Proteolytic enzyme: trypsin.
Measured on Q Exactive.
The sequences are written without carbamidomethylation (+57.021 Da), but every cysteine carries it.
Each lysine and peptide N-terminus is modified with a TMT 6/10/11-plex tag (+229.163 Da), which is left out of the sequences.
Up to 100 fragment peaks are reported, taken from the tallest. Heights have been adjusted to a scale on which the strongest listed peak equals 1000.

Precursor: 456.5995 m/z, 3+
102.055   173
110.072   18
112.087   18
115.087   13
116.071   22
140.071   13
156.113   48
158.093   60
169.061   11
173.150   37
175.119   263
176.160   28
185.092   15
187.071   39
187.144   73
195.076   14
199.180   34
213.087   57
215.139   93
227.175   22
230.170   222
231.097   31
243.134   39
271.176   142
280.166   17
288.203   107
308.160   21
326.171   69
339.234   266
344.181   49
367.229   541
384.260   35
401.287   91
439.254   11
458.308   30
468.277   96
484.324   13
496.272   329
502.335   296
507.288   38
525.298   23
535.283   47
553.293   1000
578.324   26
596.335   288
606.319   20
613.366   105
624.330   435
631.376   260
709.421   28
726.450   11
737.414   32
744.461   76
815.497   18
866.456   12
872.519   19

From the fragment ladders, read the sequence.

With a charge of 3+, the precursor at m/z 456.5995 amounts to 1366.777 Da as a neutral molecule.

y ladder, read from the C-terminal end, beginning with water plus a proton (19.018):
y1 175.119: +156.101 = R
y2 288.203: +113.084 = L/I
y3 401.287: +113.084 = L/I
y4 502.335: +101.048 = T
y5 631.376: +129.041 = E
y6 744.461: +113.085 = L/I
y7 815.497: +71.036 = A
y8 872.519: +57.022 = G
The whole peptide (MH+) lies 495.26 above the last y ion, matching possibly E + H, after taking off the terminal +229.16

b ions, from the N-terminus, starting at a proton (1.007):
b1 367.229: +366.222 = H with the terminal +229.16
b2 496.272: +129.043 = E
b3 553.293: +57.021 = G
b4 624.330: +71.037 = A
b5 737.414: +113.084 = L/I
b6 866.456: +129.042 = E

Answer: the peptide is HEGALETLLR, with calculated mass 1366.777 Da. The steps do not tell L from I, so the letters chosen there are not shown by the ladders.

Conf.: near certain, 99%
Peak labels: 175.119 = y1, 288.203 = y2, 401.287 = y3, 502.335 = y4, 631.376 = y5, 744.461 = y6, 815.497 = y7, 872.519 = y8, 367.229 = b1, 496.272 = b2, 553.293 = b3, 624.330 = b4, 737.414 = b5, 866.456 = b6, 158.093 = y1-NH3, 271.176 = y2-NH3, 384.260 = y3-NH3, 484.324 = y4-H2O, 613.366 = y5-H2O, 726.450 = y6-H2O, 535.283 = b3-H2O, 606.319 = b4-H2O, 339.234 = a1, 468.277 = a2, 525.298 = a3, 596.335 = a4, 709.421 = a5, 169.061 = int. EG-H2O, 187.071 = int. EG, 187.144 = int. TL-CO, 199.180 = int. LL-CO, 213.087 = int. ET-H2O, 215.139 = int. TL, 227.175 = int. LL, 231.097 = int. ET, 243.134 = int. LE, 326.171 = int. LET-H2O, 344.181 = int. LET, 102.055 = imm(E), 110.072 = imm(H), 112.087 = imm(R-NH3), 230.170 = intact tag